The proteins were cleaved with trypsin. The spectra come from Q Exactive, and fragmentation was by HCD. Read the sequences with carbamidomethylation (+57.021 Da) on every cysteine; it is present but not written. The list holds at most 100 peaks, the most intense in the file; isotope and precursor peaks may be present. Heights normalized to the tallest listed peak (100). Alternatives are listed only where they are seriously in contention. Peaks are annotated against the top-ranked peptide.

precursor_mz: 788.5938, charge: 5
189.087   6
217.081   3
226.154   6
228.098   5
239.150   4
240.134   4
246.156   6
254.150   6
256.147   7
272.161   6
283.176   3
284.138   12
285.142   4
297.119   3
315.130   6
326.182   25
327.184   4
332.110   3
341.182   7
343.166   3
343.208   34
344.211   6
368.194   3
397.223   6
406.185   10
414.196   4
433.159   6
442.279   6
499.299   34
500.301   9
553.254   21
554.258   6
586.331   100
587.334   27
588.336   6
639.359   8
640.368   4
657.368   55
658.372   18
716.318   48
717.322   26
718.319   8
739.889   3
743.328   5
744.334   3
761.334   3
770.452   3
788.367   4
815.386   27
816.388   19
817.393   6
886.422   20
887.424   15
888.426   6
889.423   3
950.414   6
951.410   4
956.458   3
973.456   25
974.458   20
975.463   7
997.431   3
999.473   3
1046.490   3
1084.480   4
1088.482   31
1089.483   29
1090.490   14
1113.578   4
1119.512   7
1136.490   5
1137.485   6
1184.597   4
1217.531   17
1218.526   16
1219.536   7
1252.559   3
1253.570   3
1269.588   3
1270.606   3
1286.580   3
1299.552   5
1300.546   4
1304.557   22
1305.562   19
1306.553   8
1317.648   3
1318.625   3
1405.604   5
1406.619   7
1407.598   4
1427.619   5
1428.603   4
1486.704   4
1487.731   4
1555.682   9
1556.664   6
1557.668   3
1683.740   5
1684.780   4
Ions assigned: 246.156 y2, 343.208 y3, 442.279 y4, 499.299 y5, 586.331 y6, 657.368 y7, 770.452 y8, 950.414 b9, 1136.490 b10, 1299.552 b11, 1427.619 b12, 1555.682 b13, 1683.740 b14, 956.458 b25+++, 326.182 y3-NH3, 639.359 y7-H2O, 228.098 b3-H2O, 315.130 b4-H2O, 414.196 b5-H2O, 997.431 b18-H2O++, 189.087 TS internal, 226.154 KP internal, 254.150 GVP internal, 256.147 PW-CO internal, 272.161 LAS internal, 283.176 KPG internal, 284.138 PW internal, 341.182 SGVP internal, 397.223 PWI internal, 285.142 PW internal iso1, 327.184 y3-NH3 iso1, 344.211 y3 iso1, 500.301 y5 iso1, 587.334 y6 iso1, 588.336 y6 iso2, 640.368 y7-H2O iso1, 658.372 y7 iso1, 951.410 b9 iso1, 1137.485 b10 iso1, 1300.546 b11 iso1
Putative peptide: ASSSVSYMHWYQQKPGSSPKPWIYATSNLASGVPAR
P(correct): 90%
Mods: none; Chemical formula: C178H264N48O52S; Precursor error: +2.9 ppm; Share of listed intensity explained: 46%; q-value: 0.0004; Order taken from the database: A1-H9, P15-A25, T26-N28, A35-R36